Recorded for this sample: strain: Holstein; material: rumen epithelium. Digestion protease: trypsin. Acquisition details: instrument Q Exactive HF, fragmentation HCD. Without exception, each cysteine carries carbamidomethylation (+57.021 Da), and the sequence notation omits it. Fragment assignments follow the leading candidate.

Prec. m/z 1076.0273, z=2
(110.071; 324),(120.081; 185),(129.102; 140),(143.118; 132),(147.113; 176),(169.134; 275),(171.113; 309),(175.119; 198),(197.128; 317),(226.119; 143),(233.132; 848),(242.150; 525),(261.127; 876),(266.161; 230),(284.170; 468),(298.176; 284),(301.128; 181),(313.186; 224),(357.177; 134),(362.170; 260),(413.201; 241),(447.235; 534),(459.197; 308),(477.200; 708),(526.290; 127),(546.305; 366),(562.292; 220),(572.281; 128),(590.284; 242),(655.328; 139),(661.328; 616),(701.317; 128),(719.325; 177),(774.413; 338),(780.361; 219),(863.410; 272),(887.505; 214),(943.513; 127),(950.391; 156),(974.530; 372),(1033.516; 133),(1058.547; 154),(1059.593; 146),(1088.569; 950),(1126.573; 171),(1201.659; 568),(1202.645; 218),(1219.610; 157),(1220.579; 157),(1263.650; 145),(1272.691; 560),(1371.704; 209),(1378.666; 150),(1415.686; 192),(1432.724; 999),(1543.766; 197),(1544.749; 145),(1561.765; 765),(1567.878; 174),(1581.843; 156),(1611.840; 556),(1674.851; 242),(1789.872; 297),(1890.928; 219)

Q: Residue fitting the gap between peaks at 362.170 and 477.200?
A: The residue matching the gap of 115.030 is aspartate (D), residue mass 115.027.

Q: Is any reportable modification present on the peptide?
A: Yes, the peptide bears oxidation on M1.

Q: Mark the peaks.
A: 147.113 -> y1, 284.170 -> y2, 447.235 -> y3, 546.305 -> y4, 661.328 -> y5, 774.413 -> y6, 887.505 -> y7, 974.530 -> y8, 1088.569 -> y9, 1201.659 -> y10, 1272.691 -> y11, 1432.724 -> y12, 1561.765 -> y13, 1674.851 -> y14, 1789.872 -> y15, 1890.928 -> y16, 261.127 -> b2, 362.170 -> b3, 477.200 -> b4, 590.284 -> b5, 719.325 -> b6, 950.391 -> b8, 129.102 -> y1-18, 266.161 -> y2-18, 1415.686 -> y12-17, 1543.766 -> y13-18, 1544.749 -> y13-17, 197.128 -> b2-64, 298.176 -> b3-64, 413.201 -> b4-64, 459.197 -> b4-18, 526.290 -> b5-64, 572.281 -> b5-18, 655.328 -> b6-64, 701.317 -> b6-18, 233.132 -> a2, 562.292 -> a5, 301.128 -> internal-YH, 110.071 -> imm H

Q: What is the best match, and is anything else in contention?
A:
1. M[Oxidation]LTDLECAINSLIDVYHK (99%)